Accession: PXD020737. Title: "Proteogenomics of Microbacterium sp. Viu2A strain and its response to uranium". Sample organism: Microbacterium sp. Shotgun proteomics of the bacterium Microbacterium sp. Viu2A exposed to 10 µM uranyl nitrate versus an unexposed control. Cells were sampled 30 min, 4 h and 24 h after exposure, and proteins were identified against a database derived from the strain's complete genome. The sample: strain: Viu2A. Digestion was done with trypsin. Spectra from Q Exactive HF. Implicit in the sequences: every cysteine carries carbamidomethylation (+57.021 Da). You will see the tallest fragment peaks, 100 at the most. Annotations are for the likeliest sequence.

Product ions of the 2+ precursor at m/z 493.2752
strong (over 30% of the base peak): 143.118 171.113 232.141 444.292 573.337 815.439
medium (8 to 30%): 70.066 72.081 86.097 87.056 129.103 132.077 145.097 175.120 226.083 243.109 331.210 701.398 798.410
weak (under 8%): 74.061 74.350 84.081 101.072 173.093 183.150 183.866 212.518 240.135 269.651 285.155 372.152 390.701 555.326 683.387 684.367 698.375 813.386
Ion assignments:
m/z 175.120: y1 +R
m/z 232.141: y2 +G
m/z 331.210: y3 +V
m/z 444.292: y4 +L
m/z 573.337: y5 +E
m/z 701.398: y6 +Q
m/z 815.439: y7 +N
m/z 171.113: b2 +AV
m/z 285.155: b3 +N
m/z 555.326: y5-H2O
m/z 683.387: y6-H2O
m/z 684.367: y6-NH3
m/z 798.410: y7-NH3
m/z 143.118: a2
m/z 243.109: NQ internal
m/z 372.152: NQE internal
m/z 72.081: imm V
m/z 86.097: imm L/I
m/z 87.056: imm N
m/z 101.072: imm Q
ID: AVNQELVGR
Confidence in the match: almost certain
Modified residues: none; Molecular formula: C41H72N14O14; Monoisotopic mass: 984.5352 Da; Error: +0.6 ppm; Matched intensity: 81%; Bonds covered: 7 of 8; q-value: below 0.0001; Source protein: UPF0336 protein F6W70_03100 (F6W70_03100, A0AAD3X3A7); Precursor neutral mass: 984.536 Da; Residues whose order the peaks leave open: A1-V2